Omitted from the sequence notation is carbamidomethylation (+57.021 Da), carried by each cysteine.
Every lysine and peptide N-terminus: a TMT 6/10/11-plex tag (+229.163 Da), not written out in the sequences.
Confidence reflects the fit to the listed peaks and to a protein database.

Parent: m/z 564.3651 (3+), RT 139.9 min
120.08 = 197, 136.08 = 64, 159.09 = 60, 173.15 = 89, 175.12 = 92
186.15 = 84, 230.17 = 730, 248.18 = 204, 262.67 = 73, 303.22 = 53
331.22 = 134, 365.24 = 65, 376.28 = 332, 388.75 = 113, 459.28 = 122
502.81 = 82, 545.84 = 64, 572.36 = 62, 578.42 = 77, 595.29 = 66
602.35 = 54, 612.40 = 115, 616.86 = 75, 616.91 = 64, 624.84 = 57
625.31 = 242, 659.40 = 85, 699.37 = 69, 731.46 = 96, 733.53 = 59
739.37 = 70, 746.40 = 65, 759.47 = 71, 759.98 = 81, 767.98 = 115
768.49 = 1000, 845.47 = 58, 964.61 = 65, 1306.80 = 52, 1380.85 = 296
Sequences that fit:
- TQLSWLKK (0.99)
Modified residues: only the fixed ones
Theoretical neutral mass: 1690.0750 Da
Explained intensity: 32%
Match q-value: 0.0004
Source protein: Tartrate-resistant acid phosphatase type 5 (ACP5, P13686)
Organism: Homo sapiens
Neutral mass: 1690.073 Da
Stretches of unproven order: none
Peak annotations: y1 376.28; y2 733.53; y6 2+ 616.91; b1 331.22; b2 459.28; b3 572.36; b4 659.40; b5 845.47; a1 303.22; immonium W 159.09; intact tag 230.17

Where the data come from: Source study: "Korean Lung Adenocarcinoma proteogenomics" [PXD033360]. The sample under study is from Homo sapiens. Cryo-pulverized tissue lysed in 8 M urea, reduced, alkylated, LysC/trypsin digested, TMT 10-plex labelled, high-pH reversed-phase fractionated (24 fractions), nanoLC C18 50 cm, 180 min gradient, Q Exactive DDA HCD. Recorded for this sample: material: lung tissue; clinical group: never-smoker lung adenocarcinoma without EGFR or ALK alteration; extract: tryptic peptides, high-pH reversed-phase fraction, global proteome; fraction: 8. Digestion of the proteins employed trypsin. Measured on Q Exactive (HCD).